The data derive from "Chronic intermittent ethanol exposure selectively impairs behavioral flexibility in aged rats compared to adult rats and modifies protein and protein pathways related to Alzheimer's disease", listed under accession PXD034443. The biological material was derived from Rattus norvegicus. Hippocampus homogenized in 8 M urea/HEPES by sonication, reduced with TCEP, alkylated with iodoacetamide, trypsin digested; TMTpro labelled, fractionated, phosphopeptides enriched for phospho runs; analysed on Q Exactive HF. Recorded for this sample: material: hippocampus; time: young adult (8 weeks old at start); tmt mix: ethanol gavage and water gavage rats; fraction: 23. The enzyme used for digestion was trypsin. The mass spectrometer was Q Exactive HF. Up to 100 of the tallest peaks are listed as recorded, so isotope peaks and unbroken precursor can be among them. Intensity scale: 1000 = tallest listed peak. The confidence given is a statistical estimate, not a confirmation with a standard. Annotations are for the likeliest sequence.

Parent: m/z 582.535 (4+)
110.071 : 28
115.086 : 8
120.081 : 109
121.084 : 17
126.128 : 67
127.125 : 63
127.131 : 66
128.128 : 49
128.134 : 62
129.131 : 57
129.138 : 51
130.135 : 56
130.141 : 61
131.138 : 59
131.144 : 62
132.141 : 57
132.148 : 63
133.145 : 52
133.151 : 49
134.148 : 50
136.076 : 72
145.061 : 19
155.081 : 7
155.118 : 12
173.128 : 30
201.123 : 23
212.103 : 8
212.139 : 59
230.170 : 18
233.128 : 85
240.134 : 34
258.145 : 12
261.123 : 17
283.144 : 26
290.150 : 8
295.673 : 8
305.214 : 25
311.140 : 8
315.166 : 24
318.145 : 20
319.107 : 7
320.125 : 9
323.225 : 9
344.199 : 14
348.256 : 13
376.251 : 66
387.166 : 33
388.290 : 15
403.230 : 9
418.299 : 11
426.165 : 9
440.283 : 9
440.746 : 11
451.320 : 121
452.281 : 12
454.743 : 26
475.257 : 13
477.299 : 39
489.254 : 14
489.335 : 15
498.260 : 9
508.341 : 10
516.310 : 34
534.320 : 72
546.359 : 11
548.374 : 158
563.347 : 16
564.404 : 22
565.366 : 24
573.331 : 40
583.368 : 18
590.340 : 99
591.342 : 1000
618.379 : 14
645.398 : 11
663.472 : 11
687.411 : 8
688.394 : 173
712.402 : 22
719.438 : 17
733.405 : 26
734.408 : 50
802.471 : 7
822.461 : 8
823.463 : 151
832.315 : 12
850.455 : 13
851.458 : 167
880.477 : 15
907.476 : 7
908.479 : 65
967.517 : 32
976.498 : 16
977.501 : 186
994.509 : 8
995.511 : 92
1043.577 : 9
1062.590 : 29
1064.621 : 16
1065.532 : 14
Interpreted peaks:
* 120.081 = imm. F
* 121.084 = imm. F 13C
* 126.128 = reporter ion
* 127.125 = reporter ion
* 127.131 = reporter ion
* 128.128 = reporter ion
* 128.134 = reporter ion
* 129.131 = reporter ion
* 129.138 = reporter ion
* 130.135 = reporter ion
* 130.141 = reporter ion
* 131.138 = reporter ion
* 131.144 = reporter ion
* 132.141 = reporter ion
* 132.148 = reporter ion
* 133.145 = reporter ion
* 133.151 = reporter ion
* 134.148 = reporter ion
* 136.076 = imm. Y
* 283.144 = a2
* 305.214 = whole tag
* 311.140 = b2
* 426.165 = b3
* 451.320 = y1
* 548.374 = y2
* 645.398 = y3-NH3
* 719.438 = y4
* 802.471 = y5-CH4SO
* 832.315 = b7
Proposed sequence: YFDSFGDLSSASAIM[+15.9949]GNPK[+304.2071]
Chance of being right: 0.60